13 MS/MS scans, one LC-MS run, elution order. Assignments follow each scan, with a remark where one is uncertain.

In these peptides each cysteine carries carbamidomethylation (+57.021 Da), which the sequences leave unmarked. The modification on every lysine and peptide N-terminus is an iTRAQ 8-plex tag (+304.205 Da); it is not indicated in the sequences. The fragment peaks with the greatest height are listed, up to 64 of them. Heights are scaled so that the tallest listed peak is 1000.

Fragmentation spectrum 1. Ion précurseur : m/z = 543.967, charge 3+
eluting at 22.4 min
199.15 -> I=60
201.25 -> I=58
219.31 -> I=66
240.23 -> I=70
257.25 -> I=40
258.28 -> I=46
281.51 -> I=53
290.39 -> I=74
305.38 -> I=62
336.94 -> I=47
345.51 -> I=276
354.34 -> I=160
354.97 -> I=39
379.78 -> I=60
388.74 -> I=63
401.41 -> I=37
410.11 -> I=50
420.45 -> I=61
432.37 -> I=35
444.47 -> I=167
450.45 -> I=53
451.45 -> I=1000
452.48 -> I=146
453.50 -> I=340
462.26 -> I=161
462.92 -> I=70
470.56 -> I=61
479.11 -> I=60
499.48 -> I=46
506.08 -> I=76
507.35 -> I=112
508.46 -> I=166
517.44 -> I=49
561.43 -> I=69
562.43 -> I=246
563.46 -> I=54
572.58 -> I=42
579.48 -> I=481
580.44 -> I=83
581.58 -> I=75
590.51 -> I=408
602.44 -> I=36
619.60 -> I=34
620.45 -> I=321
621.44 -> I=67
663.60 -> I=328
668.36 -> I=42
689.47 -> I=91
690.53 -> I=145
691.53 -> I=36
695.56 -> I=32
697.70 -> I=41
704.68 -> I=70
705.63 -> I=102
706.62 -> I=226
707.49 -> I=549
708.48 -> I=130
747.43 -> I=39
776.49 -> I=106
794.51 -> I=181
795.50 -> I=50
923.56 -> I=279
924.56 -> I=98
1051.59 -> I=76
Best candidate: N[+0.9840]SLSSEQQK
P(correct): 95%
Assigned peaks: [(290.39, "y2²⁺"), (354.34, "b4²⁺ or y3²⁺"), (420.45, "b1"), (451.45, "y1"), (452.48, "y1 isotope"), (453.50, "b6-H2O²⁺ or y5-H2O²⁺"), (462.26, "y5²⁺ or b6²⁺"), (506.08, "y6²⁺"), (507.35, "b2"), (561.43, "y2-H2O"), (562.43, "y7²⁺ or y2-NH3"), (579.48, "y2"), (580.44, "y2 isotope"), (590.51, "b8²⁺"), (602.44, "b3-H2O"), (620.45, "b3"), (621.44, "b3 isotope"), (689.47, "y3-H2O or b4-H2O"), (690.53, "y3-NH3"), (691.53, "y3-NH3 isotope"), (707.49, "y3 or b4"), (776.49, "b5-H2O"), (794.51, "b5"), (795.50, "b5 isotope"), (923.56, "y5 or b6"), (1051.59, "b7")]

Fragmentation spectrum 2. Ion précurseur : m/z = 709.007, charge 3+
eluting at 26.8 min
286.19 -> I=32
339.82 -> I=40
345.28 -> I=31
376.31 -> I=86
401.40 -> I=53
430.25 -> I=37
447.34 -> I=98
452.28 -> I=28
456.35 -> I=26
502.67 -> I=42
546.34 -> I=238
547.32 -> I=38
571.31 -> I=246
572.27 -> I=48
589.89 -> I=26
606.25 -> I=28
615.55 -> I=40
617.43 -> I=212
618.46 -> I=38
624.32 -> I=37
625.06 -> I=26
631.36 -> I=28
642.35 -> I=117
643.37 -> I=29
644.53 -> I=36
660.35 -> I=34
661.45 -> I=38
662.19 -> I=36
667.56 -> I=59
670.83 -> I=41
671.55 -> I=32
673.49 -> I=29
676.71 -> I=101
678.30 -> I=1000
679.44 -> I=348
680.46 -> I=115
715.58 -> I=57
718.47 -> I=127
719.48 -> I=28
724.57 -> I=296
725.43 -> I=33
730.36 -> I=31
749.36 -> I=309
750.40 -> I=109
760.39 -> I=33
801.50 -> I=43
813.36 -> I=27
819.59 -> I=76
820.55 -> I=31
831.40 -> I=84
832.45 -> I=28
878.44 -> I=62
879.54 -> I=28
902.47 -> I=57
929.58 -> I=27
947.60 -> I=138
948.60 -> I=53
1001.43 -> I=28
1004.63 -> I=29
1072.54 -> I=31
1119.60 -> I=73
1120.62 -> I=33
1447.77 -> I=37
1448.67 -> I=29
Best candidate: AAVATTQGDQEAP[+15.9949]ETCR
P(correct): 65%
Assigned peaks: [(339.82, "y5²⁺"), (376.31, "b1"), (447.34, "b2"), (546.34, "b3"), (589.89, "y10²⁺"), (617.43, "b4"), (618.46, "b4 isotope"), (624.32, "b10²⁺"), (660.35, "y5-H2O"), (678.30, "y5"), (679.44, "y5 isotope"), (718.47, "b5"), (719.48, "b5 isotope"), (724.57, "b12²⁺"), (749.36, "y6"), (750.40, "y6 isotope"), (801.50, "b6-H2O"), (819.59, "b6"), (820.55, "b6 isotope"), (878.44, "y7"), (879.54, "y7 isotope"), (929.58, "b7-H2O"), (947.60, "b7"), (948.60, "b7 isotope"), (1004.63, "b8"), (1119.60, "b9"), (1120.62, "b9 isotope"), (1447.77, "b12"), (1448.67, "b12 isotope")]

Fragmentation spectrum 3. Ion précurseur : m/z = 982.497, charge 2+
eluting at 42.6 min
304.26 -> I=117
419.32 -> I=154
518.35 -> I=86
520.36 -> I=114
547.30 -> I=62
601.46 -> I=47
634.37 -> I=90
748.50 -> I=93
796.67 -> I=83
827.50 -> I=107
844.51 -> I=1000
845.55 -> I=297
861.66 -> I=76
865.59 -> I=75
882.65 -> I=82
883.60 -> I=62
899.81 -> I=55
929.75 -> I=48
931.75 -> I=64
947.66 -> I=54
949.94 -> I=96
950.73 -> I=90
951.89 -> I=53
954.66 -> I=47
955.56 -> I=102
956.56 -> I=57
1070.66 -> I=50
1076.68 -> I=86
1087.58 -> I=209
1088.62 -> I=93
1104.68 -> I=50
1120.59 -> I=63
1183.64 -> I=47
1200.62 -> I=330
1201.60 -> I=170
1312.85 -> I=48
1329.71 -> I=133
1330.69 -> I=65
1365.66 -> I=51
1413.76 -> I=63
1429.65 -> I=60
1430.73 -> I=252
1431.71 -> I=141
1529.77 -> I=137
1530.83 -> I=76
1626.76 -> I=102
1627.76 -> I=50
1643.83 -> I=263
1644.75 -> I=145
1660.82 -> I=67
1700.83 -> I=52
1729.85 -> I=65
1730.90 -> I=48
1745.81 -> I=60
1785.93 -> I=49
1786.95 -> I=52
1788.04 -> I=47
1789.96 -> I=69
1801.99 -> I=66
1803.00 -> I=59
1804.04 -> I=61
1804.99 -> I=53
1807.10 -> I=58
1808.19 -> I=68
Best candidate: no confident match

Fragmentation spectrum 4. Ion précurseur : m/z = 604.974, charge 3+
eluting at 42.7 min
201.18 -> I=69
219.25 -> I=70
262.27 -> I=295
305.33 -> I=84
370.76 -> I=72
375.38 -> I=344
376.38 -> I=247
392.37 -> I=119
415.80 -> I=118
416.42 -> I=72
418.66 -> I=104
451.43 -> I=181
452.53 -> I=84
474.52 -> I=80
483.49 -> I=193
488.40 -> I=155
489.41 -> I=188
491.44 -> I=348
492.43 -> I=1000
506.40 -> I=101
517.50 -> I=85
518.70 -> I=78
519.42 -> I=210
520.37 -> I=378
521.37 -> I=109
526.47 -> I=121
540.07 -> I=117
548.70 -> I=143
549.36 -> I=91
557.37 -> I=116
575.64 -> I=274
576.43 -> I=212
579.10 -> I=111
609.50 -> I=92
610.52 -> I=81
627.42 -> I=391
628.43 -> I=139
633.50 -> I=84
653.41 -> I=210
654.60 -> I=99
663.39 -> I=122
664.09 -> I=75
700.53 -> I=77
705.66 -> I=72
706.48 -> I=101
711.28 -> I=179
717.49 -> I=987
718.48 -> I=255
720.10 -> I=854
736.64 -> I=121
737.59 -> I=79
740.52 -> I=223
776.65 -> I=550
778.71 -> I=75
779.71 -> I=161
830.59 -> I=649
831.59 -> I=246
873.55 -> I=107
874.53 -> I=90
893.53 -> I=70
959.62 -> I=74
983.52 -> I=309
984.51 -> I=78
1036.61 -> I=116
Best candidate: SGGM[+15.9949]SNELNN[+0.9840]IISR
P(correct): 75%
Next best: SGGM[+15.9949]SNELN[+0.9840]NIISR 25%
Assigned peaks under the best match: [(262.27, "y2"), (370.76, "b5²⁺"), (375.38, "y3"), (392.37, "b1"), (415.80, "y7²⁺"), (483.49, "b7-H2O²⁺"), (488.40, "y4"), (492.43, "b7²⁺"), (506.40, "b3"), (540.07, "b8-H2O²⁺"), (653.41, "b4"), (663.39, "b10²⁺"), (700.53, "y6-NH3"), (717.49, "y6"), (718.48, "y6 isotope"), (720.10, "b11²⁺"), (740.52, "b5"), (776.65, "b12²⁺"), (830.59, "y7"), (831.59, "y7 isotope"), (959.62, "y8"), (983.52, "b7"), (984.51, "b7 isotope")]

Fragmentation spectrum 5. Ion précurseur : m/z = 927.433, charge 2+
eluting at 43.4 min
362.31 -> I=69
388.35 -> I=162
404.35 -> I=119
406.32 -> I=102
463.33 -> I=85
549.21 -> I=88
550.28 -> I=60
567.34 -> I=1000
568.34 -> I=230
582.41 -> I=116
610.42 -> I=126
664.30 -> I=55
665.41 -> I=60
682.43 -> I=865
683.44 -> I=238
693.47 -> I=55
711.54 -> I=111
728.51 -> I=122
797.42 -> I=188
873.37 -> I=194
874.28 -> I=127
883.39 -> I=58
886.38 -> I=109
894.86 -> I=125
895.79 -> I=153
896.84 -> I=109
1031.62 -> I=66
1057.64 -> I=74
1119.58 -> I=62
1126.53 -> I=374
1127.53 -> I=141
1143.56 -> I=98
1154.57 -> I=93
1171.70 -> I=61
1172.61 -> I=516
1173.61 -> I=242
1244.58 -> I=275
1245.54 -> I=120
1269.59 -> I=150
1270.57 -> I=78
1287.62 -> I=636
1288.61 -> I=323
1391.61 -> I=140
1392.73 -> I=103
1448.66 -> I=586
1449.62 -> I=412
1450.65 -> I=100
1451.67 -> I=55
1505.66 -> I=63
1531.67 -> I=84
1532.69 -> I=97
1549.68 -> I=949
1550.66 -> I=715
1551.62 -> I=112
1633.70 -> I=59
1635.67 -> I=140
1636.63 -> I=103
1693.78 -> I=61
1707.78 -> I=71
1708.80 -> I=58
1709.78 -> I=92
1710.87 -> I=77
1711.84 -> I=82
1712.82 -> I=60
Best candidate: TGFTW[+31.9898]QDDYTQR
P(correct): 90%
Assigned peaks: [(404.35, "y3"), (406.32, "b1"), (463.33, "b2"), (567.34, "y4"), (568.34, "y4 isotope"), (582.41, "a3"), (610.42, "b3"), (664.30, "y5-H2O"), (665.41, "y5-NH3"), (682.43, "y5"), (693.47, "b4-H2O"), (711.54, "b4"), (797.42, "y6"), (1057.64, "b6"), (1126.53, "y8-NH3"), (1127.53, "y8-NH3 isotope"), (1143.56, "y8"), (1154.57, "b7-H2O"), (1172.61, "b7"), (1173.61, "b7 isotope"), (1244.58, "y9"), (1245.54, "y9 isotope"), (1269.59, "b8-H2O"), (1287.62, "b8"), (1288.61, "b8 isotope"), (1391.61, "y10"), (1392.73, "y10 isotope"), (1448.66, "y11"), (1449.62, "y11 isotope")]

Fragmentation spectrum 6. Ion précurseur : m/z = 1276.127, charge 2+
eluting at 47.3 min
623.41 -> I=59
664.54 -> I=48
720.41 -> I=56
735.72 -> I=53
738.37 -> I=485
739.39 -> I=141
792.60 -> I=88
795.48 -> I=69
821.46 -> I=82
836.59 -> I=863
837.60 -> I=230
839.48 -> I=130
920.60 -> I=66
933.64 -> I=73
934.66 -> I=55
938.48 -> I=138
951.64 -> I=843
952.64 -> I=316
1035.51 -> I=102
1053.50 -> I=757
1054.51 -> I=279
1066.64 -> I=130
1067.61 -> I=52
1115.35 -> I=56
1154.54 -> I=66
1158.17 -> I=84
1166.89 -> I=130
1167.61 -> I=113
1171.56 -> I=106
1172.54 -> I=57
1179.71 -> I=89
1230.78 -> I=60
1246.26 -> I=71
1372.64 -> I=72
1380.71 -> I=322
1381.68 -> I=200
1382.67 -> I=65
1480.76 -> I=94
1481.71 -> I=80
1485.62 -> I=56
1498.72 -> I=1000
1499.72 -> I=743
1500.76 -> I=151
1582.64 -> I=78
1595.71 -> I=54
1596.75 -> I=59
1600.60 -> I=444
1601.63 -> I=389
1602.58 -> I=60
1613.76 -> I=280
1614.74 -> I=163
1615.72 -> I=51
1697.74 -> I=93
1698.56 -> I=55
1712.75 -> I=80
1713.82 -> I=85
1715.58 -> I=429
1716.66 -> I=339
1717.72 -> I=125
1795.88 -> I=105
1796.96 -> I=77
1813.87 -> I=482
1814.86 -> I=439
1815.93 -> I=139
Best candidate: SACDTVDTW[+31.9898]LDDTAKGR
P(correct): 90%
Assigned peaks: [(623.41, "b3"), (664.54, "y3"), (720.41, "b4-H2O"), (735.72, "y4"), (738.37, "b4"), (739.39, "b4 isotope"), (821.46, "b5-H2O"), (836.59, "y5"), (837.60, "y5 isotope"), (839.48, "b5"), (920.60, "b6-H2O"), (933.64, "y6-H2O"), (938.48, "b6"), (951.64, "y6"), (952.64, "y6 isotope"), (1035.51, "b7-H2O"), (1053.50, "b7"), (1054.51, "b7 isotope"), (1066.64, "y7"), (1067.61, "y7 isotope"), (1154.54, "b8"), (1179.71, "y8"), (1372.64, "b9"), (1480.76, "y10-H2O"), (1485.62, "b10"), (1498.72, "y10"), (1499.72, "y10 isotope"), (1582.64, "b11-H2O"), (1595.71, "y11-H2O"), (1596.75, "y11-NH3"), (1600.60, "b11"), (1601.63, "b11 isotope"), (1613.76, "y11"), (1614.74, "y11 isotope"), (1697.74, "b12-H2O"), (1698.56, "b12-H2O isotope"), (1712.75, "y12"), (1713.82, "y12 isotope"), (1715.58, "b12"), (1716.66, "b12 isotope"), (1795.88, "y13-H2O"), (1813.87, "y13"), (1814.86, "y13 isotope")]

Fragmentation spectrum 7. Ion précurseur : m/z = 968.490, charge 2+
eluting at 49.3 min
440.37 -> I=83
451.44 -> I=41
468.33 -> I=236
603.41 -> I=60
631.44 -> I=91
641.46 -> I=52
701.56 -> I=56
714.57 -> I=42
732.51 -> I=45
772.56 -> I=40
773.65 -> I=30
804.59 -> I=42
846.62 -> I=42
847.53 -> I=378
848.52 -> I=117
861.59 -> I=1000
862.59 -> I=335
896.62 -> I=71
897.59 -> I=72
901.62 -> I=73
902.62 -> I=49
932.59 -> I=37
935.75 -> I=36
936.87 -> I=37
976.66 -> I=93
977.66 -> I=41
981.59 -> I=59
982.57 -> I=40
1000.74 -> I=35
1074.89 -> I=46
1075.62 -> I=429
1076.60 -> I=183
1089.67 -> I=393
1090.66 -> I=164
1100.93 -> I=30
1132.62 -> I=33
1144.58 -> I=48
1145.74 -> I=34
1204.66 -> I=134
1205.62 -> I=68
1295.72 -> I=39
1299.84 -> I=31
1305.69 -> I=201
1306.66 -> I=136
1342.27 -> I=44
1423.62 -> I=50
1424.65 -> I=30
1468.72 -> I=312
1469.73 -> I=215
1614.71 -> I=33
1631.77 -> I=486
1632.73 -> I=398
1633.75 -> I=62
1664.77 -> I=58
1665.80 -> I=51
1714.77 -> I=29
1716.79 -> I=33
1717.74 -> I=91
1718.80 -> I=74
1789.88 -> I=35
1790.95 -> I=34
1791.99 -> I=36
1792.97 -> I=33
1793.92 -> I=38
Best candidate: YYTDLN[+0.9840]GYQIQPR
P(correct): 99%
Assigned peaks: [(440.37, "a1"), (468.33, "b1"), (603.41, "a2"), (631.44, "b2"), (641.46, "y5"), (714.57, "b3-H2O"), (732.51, "b3"), (804.59, "y6"), (847.53, "b4"), (848.52, "b4 isotope"), (861.59, "y7"), (862.59, "y7 isotope"), (932.59, "a5"), (976.66, "y8"), (977.66, "y8 isotope"), (1075.62, "b6"), (1076.60, "b6 isotope"), (1089.67, "y9"), (1090.66, "y9 isotope"), (1132.62, "b7"), (1204.66, "y10"), (1205.62, "y10 isotope"), (1295.72, "b8"), (1305.69, "y11"), (1306.66, "y11 isotope"), (1423.62, "b9"), (1424.65, "b9 isotope"), (1468.72, "y12"), (1469.73, "y12 isotope"), (1664.77, "b11"), (1665.80, "b11 isotope")]

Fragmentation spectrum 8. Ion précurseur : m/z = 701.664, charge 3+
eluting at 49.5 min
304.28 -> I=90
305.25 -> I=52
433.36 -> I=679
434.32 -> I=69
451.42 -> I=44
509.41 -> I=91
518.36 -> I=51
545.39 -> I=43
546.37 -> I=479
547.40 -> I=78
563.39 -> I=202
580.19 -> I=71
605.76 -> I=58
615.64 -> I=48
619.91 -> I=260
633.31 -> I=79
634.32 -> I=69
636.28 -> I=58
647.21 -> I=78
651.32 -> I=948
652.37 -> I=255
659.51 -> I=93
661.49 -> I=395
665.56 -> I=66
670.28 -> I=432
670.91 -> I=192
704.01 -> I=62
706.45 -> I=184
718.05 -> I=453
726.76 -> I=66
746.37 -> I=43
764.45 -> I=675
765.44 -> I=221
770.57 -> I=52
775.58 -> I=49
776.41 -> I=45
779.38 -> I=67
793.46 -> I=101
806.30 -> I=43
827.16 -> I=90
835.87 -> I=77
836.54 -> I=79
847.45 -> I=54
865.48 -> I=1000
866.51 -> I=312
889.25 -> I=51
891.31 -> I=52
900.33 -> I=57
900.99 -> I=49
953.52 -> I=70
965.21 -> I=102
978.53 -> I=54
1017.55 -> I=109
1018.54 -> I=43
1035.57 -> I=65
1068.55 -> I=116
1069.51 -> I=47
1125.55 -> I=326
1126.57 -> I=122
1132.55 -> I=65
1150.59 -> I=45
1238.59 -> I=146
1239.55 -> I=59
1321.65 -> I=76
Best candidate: QICSCDGLTIW[+31.9898]EER
P(correct): 85%
Assigned peaks: [(304.28, "y2"), (433.36, "b1 or y3"), (509.41, "y8-H2O²⁺"), (546.37, "b2"), (547.40, "b2 isotope"), (563.39, "b7²⁺"), (619.91, "b8²⁺"), (633.31, "y4-H2O"), (651.32, "y4"), (652.37, "y4 isotope"), (661.49, "b9-H2O²⁺"), (670.28, "b9²⁺"), (706.45, "b3"), (718.05, "b10-H2O²⁺"), (746.37, "y5-H2O"), (764.45, "y5"), (765.44, "y5 isotope"), (779.38, "y12²⁺"), (793.46, "b4"), (827.16, "b11-H2O²⁺ or y13-H2O²⁺"), (847.45, "y6-H2O"), (865.48, "y6"), (866.51, "y6 isotope"), (953.52, "b5"), (965.21, "b13²⁺"), (978.53, "y7"), (1017.55, "y8-H2O"), (1035.57, "y8"), (1068.55, "b6"), (1069.51, "b6 isotope"), (1125.55, "b7"), (1126.57, "b7 isotope"), (1132.55, "y9-H2O"), (1150.59, "y9"), (1238.59, "b8"), (1239.55, "b8 isotope"), (1321.65, "b9-H2O")]

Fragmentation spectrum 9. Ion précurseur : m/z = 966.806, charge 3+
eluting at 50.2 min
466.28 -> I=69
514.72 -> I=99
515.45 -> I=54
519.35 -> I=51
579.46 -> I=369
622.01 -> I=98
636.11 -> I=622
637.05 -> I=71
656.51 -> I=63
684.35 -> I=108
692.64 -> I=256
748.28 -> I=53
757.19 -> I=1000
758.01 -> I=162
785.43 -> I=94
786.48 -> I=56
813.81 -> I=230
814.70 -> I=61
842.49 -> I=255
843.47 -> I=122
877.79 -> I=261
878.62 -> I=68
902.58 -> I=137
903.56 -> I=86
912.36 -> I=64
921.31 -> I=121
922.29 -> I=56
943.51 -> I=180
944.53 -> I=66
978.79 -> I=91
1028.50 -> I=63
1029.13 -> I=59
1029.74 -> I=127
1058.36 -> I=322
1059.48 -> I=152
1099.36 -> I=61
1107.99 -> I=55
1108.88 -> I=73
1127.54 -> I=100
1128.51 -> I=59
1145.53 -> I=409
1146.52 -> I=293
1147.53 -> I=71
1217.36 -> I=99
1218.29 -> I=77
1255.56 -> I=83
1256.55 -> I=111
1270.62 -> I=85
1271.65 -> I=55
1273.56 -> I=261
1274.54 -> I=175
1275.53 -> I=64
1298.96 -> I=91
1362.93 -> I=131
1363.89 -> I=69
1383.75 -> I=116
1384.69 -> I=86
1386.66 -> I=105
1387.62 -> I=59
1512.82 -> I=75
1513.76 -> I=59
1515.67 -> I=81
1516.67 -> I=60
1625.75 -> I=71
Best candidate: TIHQEDELIEIQSDTGTW[+31.9898]YQR
P(correct): 90%
Assigned peaks: [(466.28, "y3"), (514.72, "b6²⁺"), (519.35, "b2"), (579.46, "b7²⁺"), (636.11, "b8²⁺"), (656.51, "b3"), (684.35, "y4"), (692.64, "b9²⁺"), (757.19, "b10²⁺"), (785.43, "y5"), (786.48, "y5 isotope"), (813.81, "b11²⁺"), (842.49, "y6"), (843.47, "y6 isotope"), (877.79, "b12²⁺"), (921.31, "b13²⁺"), (943.51, "y7"), (944.53, "y7 isotope"), (978.79, "b14²⁺"), (1028.50, "b6"), (1029.13, "b15²⁺"), (1058.36, "y8 or y17²⁺"), (1107.99, "b17²⁺"), (1127.54, "y9-H2O"), (1145.53, "y9"), (1146.52, "y9 isotope"), (1217.36, "b18²⁺"), (1255.56, "y10-H2O"), (1256.55, "y10-NH3"), (1270.62, "b8"), (1271.65, "b8 isotope"), (1273.56, "y10"), (1274.54, "y10 isotope"), (1298.96, "b19²⁺"), (1362.93, "b20²⁺"), (1383.75, "b9"), (1384.69, "b9 isotope"), (1386.66, "y11"), (1387.62, "y11 isotope"), (1512.82, "b10"), (1513.76, "b10 isotope"), (1515.67, "y12"), (1516.67, "y12 isotope")]

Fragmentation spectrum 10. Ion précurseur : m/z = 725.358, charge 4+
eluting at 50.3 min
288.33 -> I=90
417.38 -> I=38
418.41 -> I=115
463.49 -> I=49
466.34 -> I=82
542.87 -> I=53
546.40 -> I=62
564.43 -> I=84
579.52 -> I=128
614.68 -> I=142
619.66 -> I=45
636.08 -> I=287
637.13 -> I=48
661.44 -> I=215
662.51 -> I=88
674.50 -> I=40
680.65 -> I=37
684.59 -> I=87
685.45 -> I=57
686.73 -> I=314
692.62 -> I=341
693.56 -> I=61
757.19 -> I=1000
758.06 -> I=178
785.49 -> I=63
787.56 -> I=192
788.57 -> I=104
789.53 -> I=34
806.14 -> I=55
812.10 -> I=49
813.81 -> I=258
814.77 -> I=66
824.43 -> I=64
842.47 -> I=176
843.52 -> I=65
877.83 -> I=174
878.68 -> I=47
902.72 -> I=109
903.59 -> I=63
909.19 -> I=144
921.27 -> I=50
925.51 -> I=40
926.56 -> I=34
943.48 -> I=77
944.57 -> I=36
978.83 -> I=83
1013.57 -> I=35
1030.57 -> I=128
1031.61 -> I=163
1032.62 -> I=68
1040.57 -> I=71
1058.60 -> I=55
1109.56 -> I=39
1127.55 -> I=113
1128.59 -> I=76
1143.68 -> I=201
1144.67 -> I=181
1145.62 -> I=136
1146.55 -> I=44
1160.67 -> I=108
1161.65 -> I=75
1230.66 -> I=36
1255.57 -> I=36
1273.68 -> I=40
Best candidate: TIHQEDELIEIQSDTGTW[+31.9898]YQR
P(correct): 85%
Assigned peaks: [(466.34, "y3"), (579.52, "b7²⁺"), (636.08, "b8²⁺"), (692.62, "b9²⁺"), (757.19, "b10²⁺"), (785.49, "y5"), (813.81, "b11²⁺"), (824.43, "y6-H2O"), (842.47, "y6"), (843.52, "y6 isotope"), (877.83, "b12²⁺"), (921.27, "b13²⁺"), (925.51, "y7-H2O"), (943.48, "y7"), (944.57, "y7 isotope"), (978.83, "b14²⁺"), (1127.55, "y9-H2O"), (1128.59, "y9-H2O isotope"), (1255.57, "y10-H2O"), (1273.68, "y10")]

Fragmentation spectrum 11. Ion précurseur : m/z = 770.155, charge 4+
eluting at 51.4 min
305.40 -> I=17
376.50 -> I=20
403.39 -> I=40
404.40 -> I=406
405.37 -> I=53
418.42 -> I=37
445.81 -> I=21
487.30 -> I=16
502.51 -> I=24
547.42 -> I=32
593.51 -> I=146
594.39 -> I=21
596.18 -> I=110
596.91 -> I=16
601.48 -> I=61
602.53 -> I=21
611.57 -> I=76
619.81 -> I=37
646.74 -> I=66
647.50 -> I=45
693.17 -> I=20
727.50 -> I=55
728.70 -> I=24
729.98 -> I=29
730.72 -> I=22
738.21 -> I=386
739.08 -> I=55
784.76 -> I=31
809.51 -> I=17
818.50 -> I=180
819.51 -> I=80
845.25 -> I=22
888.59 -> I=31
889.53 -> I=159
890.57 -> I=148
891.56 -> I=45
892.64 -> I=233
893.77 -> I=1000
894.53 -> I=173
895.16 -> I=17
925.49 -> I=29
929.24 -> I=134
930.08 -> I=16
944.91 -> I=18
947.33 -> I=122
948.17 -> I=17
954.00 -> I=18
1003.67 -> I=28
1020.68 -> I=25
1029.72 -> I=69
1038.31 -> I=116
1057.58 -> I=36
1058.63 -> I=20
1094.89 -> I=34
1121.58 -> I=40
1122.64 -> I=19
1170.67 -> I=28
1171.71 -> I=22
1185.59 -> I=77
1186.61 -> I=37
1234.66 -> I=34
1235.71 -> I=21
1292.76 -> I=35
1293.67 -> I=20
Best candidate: VPPEYLW[+31.9898]APAKPPEDASDRADL
P(correct): 40%
Assigned peaks: [(404.40, "b1"), (405.37, "b1 isotope"), (593.51, "y11²⁺"), (596.18, "y14³⁺"), (727.50, "b4"), (728.70, "b4 isotope"), (893.77, "y14²⁺"), (929.24, "y15²⁺"), (947.33, "b11²⁺"), (1003.67, "b6"), (1038.31, "y16²⁺"), (1094.89, "y17²⁺"), (1185.59, "y11"), (1186.61, "y11 isotope"), (1292.76, "b8"), (1293.67, "b8 isotope")]

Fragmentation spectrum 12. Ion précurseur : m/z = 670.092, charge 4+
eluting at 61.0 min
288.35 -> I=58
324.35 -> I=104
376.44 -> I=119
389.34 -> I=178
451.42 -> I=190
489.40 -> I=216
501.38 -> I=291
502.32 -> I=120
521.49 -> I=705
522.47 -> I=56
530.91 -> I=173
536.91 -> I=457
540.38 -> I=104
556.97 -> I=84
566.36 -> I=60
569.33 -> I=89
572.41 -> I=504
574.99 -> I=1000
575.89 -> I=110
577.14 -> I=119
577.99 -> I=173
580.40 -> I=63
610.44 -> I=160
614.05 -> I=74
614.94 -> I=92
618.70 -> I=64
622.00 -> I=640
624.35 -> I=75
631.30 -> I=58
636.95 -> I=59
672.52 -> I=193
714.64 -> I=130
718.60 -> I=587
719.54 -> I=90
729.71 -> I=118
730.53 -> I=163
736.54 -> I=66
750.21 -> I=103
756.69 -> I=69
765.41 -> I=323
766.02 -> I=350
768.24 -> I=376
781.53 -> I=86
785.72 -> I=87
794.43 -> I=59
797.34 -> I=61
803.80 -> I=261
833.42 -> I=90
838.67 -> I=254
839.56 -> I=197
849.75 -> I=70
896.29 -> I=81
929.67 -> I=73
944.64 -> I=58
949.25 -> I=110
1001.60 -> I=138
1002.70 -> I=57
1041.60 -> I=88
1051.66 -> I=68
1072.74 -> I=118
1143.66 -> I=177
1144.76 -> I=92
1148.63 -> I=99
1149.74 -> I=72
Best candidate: ALYEGYAAVTDAPP[+15.9949]ECFLTLR
P(correct): 55%
Next best: ALYEGYAAVTDAP[+15.9949]PECFLTLR 15%
Assigned peaks under the best match: [(288.35, "y2"), (376.44, "b1"), (389.34, "y3"), (489.40, "b2"), (536.91, "b7²⁺"), (572.41, "b8²⁺"), (574.99, "y9²⁺"), (610.44, "y10²⁺"), (622.00, "b9²⁺"), (672.52, "b10²⁺"), (718.60, "y12²⁺"), (756.69, "b12-H2O²⁺"), (765.41, "b12²⁺"), (768.24, "y13²⁺"), (781.53, "b4"), (794.43, "y14-H2O²⁺"), (803.80, "y14²⁺"), (949.25, "y17²⁺"), (1001.60, "b6"), (1002.70, "b6 isotope"), (1051.66, "y8"), (1072.74, "b7"), (1143.66, "b8"), (1144.76, "b8 isotope"), (1148.63, "y9"), (1149.74, "y9 isotope")]

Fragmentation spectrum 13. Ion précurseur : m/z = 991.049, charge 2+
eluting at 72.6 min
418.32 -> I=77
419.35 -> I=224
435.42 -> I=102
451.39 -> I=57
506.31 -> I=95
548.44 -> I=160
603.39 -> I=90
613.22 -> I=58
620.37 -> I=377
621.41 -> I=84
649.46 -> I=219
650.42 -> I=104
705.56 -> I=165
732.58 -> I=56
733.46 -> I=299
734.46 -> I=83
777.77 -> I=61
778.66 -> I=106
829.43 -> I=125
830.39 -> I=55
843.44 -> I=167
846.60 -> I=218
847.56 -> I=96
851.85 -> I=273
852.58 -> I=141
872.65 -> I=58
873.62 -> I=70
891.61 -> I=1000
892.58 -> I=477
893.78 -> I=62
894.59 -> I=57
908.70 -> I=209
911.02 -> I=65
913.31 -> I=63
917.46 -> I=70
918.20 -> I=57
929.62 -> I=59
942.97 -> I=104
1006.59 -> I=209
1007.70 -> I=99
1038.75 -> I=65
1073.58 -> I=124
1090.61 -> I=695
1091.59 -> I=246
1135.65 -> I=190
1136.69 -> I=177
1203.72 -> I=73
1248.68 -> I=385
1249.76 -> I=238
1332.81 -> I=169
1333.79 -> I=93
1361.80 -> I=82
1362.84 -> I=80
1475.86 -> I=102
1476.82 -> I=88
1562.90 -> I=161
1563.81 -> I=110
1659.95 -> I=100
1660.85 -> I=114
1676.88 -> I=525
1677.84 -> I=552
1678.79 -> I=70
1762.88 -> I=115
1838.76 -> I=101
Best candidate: NSNILEDLETLRLF
P(correct): 99%
Assigned peaks: [(418.32, "y3-NH3"), (419.35, "b1"), (435.42, "y3"), (506.31, "b2"), (548.44, "y4"), (603.39, "b3-NH3"), (620.37, "b3"), (621.41, "b3 isotope"), (649.46, "y5"), (650.42, "y5 isotope"), (705.56, "a4"), (733.46, "b4"), (734.46, "b4 isotope"), (778.66, "y6"), (829.43, "b5-NH3"), (830.39, "b5-NH3 isotope"), (846.60, "b5"), (847.56, "b5 isotope"), (873.62, "y7-H2O"), (891.61, "y7"), (892.58, "y7 isotope"), (908.70, "b13²⁺"), (1006.59, "y8"), (1007.70, "y8 isotope"), (1073.58, "b7-NH3"), (1090.61, "b7"), (1091.59, "b7 isotope"), (1135.65, "y9"), (1203.72, "b8"), (1248.68, "y10"), (1249.76, "y10 isotope"), (1332.81, "b9"), (1333.79, "b9 isotope"), (1361.80, "y11"), (1362.84, "y11 isotope"), (1475.86, "y12"), (1476.82, "y12 isotope"), (1562.90, "y13"), (1563.81, "y13 isotope")]

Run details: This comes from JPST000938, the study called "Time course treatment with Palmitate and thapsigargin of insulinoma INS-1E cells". The biological source of the sample is Rattus rattus. The sample: material: INS-1E insulinoma cells; strain: INS-1E. The proteins were cleaved with trypsin. Fragmentation by CID; spectra measured on LTQ Orbitrap Velos. Expect fragment mass errors of up to 0.5 m/z.